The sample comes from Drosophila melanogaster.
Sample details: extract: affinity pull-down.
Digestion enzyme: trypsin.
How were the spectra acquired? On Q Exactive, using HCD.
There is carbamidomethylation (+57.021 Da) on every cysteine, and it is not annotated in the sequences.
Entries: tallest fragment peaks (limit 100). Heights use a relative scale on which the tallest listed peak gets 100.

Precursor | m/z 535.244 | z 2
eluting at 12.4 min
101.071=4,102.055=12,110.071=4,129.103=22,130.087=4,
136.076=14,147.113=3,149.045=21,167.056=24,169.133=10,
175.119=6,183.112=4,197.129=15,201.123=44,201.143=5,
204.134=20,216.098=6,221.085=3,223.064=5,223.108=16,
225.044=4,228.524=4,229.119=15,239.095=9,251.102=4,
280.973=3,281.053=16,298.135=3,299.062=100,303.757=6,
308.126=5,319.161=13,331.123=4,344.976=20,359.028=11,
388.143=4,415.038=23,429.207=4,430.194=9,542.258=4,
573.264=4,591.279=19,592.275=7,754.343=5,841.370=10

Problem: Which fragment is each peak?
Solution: {"147.113": "y1 +K", "204.134": "y2 +G", "319.161": "y3 +D", "591.279": "y6 +GSQ", "754.343": "y7 +Y", "841.370": "y8 +S", "229.119": "b2 +VE", "129.103": "y1-H2O", "130.087": "y1-NH3", "429.207": "y4-H2O", "430.194": "y4-NH3", "573.264": "y6-H2O", "201.123": "a2", "308.126": "internal-SYG", "331.123": "internal-SQD", "101.071": "immonium Q", "102.055": "immonium E", "136.076": "immonium Y"}

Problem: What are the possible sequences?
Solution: {"VESYGSQDGK": "99%"}

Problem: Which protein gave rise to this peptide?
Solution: Peptidyl-prolyl cis-trans isomerase (Q5U0U2), residues 172 to 181; it is shared, with other genes numbering 1.

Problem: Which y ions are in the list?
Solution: y1, y2, y3, y6, y7 and y8.

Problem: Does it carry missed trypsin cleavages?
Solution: The peptide contains none.

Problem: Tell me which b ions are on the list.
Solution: b2.